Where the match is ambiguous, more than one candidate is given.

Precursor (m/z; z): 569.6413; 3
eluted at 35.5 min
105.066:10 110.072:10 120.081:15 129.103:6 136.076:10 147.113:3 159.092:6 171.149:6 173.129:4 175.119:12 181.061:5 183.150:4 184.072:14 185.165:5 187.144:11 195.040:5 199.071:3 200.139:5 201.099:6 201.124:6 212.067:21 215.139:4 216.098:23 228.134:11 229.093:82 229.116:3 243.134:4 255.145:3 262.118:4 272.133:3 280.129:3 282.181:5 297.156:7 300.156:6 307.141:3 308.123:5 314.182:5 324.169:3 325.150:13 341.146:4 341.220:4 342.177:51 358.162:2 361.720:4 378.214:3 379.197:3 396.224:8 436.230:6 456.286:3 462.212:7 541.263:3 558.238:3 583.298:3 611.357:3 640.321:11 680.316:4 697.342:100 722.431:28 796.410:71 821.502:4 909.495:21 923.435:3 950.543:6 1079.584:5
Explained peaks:
175.119	y1 +R
722.431	y6
361.720	y6++
821.502	y7 +V
950.543	y8 +E
1079.584	y9 +E
216.098	b2 +SQ
199.071	b2-NH3
110.072	H immonium
Sequence: SQIADLEEVPHTIVR [fairly high]
Modified residues: none | Formula: C74H123N21O25 | Species: Saccharomyces cerevisiae | Residues the ladder does not order: S1-Q2, I3-L6, P10-V14

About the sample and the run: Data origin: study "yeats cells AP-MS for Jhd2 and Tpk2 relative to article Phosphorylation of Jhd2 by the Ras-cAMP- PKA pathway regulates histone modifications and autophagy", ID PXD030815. The biological material was derived from Saccharomyces cerevisiae. The sample: material: affinity-purified protein complexes from cell lysate; medium: YPD rich medium; time: grown to OD600 1.0; extract: anti-FLAG or IgG bead affinity purification, on-bead trypsin digest. The protease here was trypsin. MS2 spectra: HCD, acquired on Q Exactive HF.